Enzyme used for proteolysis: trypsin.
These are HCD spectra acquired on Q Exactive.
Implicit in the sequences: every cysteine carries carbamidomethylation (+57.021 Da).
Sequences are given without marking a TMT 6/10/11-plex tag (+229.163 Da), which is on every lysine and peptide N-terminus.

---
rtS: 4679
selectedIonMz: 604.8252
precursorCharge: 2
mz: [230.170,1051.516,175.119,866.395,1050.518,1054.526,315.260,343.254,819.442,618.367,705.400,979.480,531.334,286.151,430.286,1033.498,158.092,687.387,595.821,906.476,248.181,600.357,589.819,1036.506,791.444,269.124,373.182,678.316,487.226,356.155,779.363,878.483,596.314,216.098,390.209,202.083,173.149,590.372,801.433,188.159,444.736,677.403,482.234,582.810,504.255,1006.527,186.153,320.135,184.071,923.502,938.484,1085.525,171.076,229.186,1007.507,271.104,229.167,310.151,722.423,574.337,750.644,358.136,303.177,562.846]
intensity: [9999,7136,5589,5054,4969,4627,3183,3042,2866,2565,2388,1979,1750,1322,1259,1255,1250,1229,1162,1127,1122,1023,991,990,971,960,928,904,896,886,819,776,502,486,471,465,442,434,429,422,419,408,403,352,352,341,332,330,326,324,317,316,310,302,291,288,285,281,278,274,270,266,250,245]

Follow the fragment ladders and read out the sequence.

The uncharged mass of the precursor at m/z 604.8252 (2+) is 1207.636 Da.

y fragments, read from the C-terminus, starting with one water and one proton (19.018):
y1 175.119: +156.101 = R
y2 303.177: +128.058 = Q
y3 390.209: +87.032 = S
y4 504.255: +114.046 = N
y6 678.316: +174.061 = maybe S + S
y7 779.363: +101.047 = T
y8 866.395: +87.032 = S
What remains between the final y ion and the whole peptide (MH+)? 342.25 = L/I with the terminal +229.16

b series, read from the N-terminus, starting from a proton (1.007):
b1 343.254: +342.247 = L/I with the terminal +229.16
b2 430.286: +87.032 = S
b3 531.334: +101.048 = T
b4 618.367: +87.033 = S
b5 705.400: +87.033 = S
b6 819.442: +114.042 = N
b7 906.476: +87.034 = S
Spacing between the final b ion and MH+ minus water: 284.16 = a gap that fits Q + R (order open)

Spectrum assigned to LSTSSNSQR (calc. 1207.636 Da). Note that the steps do not separate L from I.

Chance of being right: 99%
Interpreted peaks: y1+ = 175.119, y2+ = 303.177, y3+ = 390.209, y4+ = 504.255, y6+ = 678.316, y7+ = 779.363, y8+ = 866.395, b1+ = 343.254, b2+ = 430.286, b3+ = 531.334, b4+ = 618.367, b5+ = 705.400, b6+ = 819.442, b7+ = 906.476, y1-NH3+ = 158.092, y2-NH3+ = 286.151, y3-NH3+ = 373.182, y4-NH3+ = 487.226, b4-H2O+ = 600.357, b5-H2O+ = 687.387, b6-H2O+ = 801.433, a1+ = 315.260, a4+ = 590.372, a5+ = 677.403, a6+ = 791.444, a7+ = 878.483, precursor-H2O++ = 595.821, precursor-NH3++ = 596.314, internal-SN-H2O = 184.071, internal-SN = 202.083, internal-SQ = 216.098, intact tag = 230.170